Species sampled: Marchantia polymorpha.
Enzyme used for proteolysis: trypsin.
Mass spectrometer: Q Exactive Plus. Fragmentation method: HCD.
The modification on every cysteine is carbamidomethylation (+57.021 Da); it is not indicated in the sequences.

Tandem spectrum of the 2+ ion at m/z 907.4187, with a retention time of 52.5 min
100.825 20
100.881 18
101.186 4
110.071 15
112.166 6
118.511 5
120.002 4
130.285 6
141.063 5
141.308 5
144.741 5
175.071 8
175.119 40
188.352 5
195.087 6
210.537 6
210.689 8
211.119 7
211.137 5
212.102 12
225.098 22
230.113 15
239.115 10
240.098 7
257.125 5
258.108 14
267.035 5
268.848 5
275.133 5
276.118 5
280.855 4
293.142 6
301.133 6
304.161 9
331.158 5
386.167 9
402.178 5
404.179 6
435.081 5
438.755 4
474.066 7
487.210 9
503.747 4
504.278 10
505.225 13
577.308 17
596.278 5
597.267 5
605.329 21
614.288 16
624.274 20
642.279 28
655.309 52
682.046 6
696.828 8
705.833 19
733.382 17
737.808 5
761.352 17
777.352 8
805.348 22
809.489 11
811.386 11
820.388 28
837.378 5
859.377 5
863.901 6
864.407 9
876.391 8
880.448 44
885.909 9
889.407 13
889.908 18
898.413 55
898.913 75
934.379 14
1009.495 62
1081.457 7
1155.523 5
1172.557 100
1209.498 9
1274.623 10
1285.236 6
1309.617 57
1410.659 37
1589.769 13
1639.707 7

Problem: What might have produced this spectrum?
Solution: SSTQTHYEFQTSLER - almost certain

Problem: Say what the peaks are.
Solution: 110.071 = H immonium, 175.071 = b2, 175.119 = y1, 211.119 = internal TH-CO, 212.102 = internal TQ-H2O, 230.113 = internal TQ, 239.115 = internal TH, 258.108 = b3-H2O, 276.118 = b3, 304.161 = y2, 331.158 = internal TQT, 386.167 = b4-H2O, 402.178 = internal THY, 404.179 = b4, 487.210 = b5-H2O, 504.278 = y4, 505.225 = b5, 605.329 = y5, 614.288 = a6, 624.274 = b6-H2O, 642.279 = b6, 655.309 = y10^2, 696.828 = y11-H2O^2, 705.833 = y11^2, 733.382 = y6, 761.352 = y12-NH3^2, 777.352 = a7, 805.348 = b7, 811.386 = y13-H2O^2, 820.388 = y13^2, 863.901 = y14^2, 864.407 = y14^2 isotope, 880.448 = y7, 898.413 = p-H2O^2, 898.913 = p-NH3^2, 934.379 = b8, 1009.495 = y8, 1081.457 = b9, 1155.523 = y9-NH3, 1172.557 = y9, 1209.498 = b10, 1309.617 = y10, 1410.659 = y11, 1639.707 = b14